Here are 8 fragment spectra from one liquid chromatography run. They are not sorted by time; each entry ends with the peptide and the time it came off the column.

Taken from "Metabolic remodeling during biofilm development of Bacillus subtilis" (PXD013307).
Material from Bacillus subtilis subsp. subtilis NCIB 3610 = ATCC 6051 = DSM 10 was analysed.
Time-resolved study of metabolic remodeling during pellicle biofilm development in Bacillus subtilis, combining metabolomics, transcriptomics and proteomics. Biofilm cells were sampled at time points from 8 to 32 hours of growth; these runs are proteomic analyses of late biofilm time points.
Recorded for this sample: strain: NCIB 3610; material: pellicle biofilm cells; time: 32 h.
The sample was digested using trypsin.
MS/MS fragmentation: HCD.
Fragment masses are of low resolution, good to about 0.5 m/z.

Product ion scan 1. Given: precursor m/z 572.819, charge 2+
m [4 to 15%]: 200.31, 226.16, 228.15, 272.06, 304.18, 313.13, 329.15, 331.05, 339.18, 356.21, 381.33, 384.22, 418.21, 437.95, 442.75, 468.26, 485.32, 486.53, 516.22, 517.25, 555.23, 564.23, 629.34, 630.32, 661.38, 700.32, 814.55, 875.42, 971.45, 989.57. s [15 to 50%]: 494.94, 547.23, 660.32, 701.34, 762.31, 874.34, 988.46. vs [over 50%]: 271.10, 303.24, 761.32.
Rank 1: GVNITIEDKR - 0.99
Peak annotations:
  761.32 y6
  303.24 y2
  271.10 b3
  660.32 y5
  762.31 y6 13C
  988.46 y8
  874.34 y7
  494.94 y8²⁺
  547.23 y4
  356.21 a4
  989.57 y8 13C
  381.33 y6²⁺
  875.42 y7 13C
  418.21 y3
  384.22 b4
  485.32 b5
  437.95 y7²⁺
  661.38 y5 13C
  971.45 y8-NH3
  468.26 b5-NH3
Recorded at 25.7 min

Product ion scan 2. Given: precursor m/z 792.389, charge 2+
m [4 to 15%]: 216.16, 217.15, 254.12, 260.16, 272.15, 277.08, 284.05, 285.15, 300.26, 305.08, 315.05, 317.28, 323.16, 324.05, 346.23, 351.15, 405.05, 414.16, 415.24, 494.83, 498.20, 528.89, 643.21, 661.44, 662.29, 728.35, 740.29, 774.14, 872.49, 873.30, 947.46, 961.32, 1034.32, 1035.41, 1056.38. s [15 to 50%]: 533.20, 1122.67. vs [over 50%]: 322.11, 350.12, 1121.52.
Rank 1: YWISSGTQQSEAVK - 0.99
Peak annotations:
  350.12 b2
  322.11 a2
  1121.52 y11
  1122.67 y11 13C
  533.20 y5
  351.15 b2 13C
  1034.32 y10 or b9-NH3
  300.26 y3-NH3
  947.46 y9
  872.49 y8-H2O
  317.28 y3
  661.44 y6
Recorded at 31.8 min

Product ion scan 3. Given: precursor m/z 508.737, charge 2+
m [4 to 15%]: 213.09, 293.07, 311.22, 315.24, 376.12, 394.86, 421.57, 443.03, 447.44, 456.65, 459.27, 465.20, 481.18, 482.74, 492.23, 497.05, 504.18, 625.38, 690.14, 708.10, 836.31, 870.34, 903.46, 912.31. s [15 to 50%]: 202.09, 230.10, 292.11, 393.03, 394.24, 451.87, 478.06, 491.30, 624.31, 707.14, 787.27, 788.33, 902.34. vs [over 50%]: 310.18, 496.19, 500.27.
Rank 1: NDYKGEYK - 0.99
Peak annotations:
  310.18 y2
  496.19 y4
  394.24 y6²⁺
  787.27 y6
  624.31 y5
  230.10 b2
  451.87 y7²⁺
  707.14 b6
  788.33 y6 13C
  393.03 b3
  478.06 y4-H2O
  292.11 y2-H2O
  902.34 y7
  202.09 a2
  497.05 y4 13C
  708.10 b6 13C
  690.14 b6-NH3
  625.38 y5 13C
  213.09 b2-NH3
  870.34 b7
  903.46 y7 13C
  504.18 b4-NH3
  376.12 b3-NH3
Recorded at 14.8 min

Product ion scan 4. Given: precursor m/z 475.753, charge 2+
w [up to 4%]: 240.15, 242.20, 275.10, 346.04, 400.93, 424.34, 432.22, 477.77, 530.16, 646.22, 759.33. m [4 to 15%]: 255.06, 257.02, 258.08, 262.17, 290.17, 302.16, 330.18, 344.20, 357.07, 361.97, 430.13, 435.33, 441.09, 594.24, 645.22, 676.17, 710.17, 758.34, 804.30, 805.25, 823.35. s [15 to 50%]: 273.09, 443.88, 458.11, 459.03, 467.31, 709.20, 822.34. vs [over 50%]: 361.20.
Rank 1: KIDM[+15.9949]TAQK - 0.99
Peak annotations:
  709.20 y6
  822.34 y7
  710.17 y6 13C
  357.07 b3
  258.08 y2-NH3
  676.17 b6
  257.02 y2-H2O
  823.35 y7 13C
  430.13 y4-NH3
  594.24 y5
  242.20 b2
  275.10 y2
Recorded at 13.6 min

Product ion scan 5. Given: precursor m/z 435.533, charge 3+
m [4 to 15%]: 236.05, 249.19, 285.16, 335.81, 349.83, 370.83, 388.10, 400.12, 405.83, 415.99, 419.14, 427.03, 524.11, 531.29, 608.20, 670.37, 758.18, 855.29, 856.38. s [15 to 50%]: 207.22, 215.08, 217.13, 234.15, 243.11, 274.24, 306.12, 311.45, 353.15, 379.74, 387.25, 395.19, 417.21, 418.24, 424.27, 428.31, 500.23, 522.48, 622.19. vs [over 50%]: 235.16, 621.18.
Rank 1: NFGMPHPEGYR - 0.99
Peak annotations:
  621.18 y5
  311.45 y5²⁺
  428.31 y7²⁺
  234.15 a2
  379.74 y6²⁺
  622.19 y5 13C
  522.48 y9²⁺
  395.19 y3
  274.24 b5²⁺
  524.11 y4
  855.29 y7
  758.18 y6
  856.38 y7 13C
Recorded at 30.0 min

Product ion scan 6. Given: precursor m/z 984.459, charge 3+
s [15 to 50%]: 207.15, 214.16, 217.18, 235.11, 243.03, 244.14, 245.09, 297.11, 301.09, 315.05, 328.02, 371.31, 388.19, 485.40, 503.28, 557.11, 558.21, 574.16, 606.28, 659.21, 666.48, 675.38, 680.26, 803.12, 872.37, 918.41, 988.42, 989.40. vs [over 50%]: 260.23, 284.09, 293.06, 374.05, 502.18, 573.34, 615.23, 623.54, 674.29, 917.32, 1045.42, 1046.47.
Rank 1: WNEDNGRPFEIAYEGQGANETANQLK - 0.99
Peak annotations:
  1045.42 y10
  502.18 y4
  674.29 y6
  917.32 y8
  260.23 y2
  573.34 y5
  680.26 y13²⁺
  988.42 y9
  388.19 y3
  872.37 b7
  485.40 b8²⁺
  301.09 b2
  989.40 y9 13C
  503.28 y4 13C
  659.21 b5
Recorded at 39.7 min

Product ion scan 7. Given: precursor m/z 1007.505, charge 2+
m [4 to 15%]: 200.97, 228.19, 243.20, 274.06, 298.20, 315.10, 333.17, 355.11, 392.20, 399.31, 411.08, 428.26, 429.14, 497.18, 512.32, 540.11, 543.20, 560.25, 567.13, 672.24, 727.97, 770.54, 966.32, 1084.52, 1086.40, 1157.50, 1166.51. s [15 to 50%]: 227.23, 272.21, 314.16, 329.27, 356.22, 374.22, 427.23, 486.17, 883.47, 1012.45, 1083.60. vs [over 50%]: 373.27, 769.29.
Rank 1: LIEALDEM[+15.9949]AENPWITPR - 0.99
Peak annotations:
  373.27 y3
  769.29 y6
  272.21 y2
  227.23 b2
  427.23 b4
  883.47 y7
  356.22 b3
  1083.60 y9
  1012.45 y8
  374.22 y3 13C
  486.17 y4
  672.24 y5
  1084.52 y9 13C
  540.11 b5
  399.31 a4
  512.32 a5
  428.26 b4 13C
  355.11 y3-H2O
Recorded at 49.6 min

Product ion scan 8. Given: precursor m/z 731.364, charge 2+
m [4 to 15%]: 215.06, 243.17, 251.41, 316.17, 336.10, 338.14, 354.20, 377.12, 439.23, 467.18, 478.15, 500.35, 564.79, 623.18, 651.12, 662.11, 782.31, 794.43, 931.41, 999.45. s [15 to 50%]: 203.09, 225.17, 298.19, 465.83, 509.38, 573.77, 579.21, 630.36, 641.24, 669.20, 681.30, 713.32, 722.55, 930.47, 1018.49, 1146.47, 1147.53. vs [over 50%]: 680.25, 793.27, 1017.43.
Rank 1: TTIESHLTTTSDR - 0.99
Peak annotations:
  680.25 y6
  793.27 y7
  1017.43 y9
  1146.47 y10
  930.47 y8
  298.19 b3-H2O
  579.21 y5
  203.09 b2
  630.36 y11²⁺
  465.83 y8²⁺
  509.38 y9²⁺
  681.30 y6 13C
  669.20 b6
  1018.49 y9 13C
  1147.53 y10 13C
  573.77 y10²⁺
  722.55 parent-H2O²⁺
  641.24 a6
  794.43 y7 13C
  478.15 y4
  931.41 y8 13C
  782.31 b7
  377.12 y3
  500.35 y9-H2O²⁺
  999.45 y9-H2O
  316.17 b3
Recorded at 22.6 min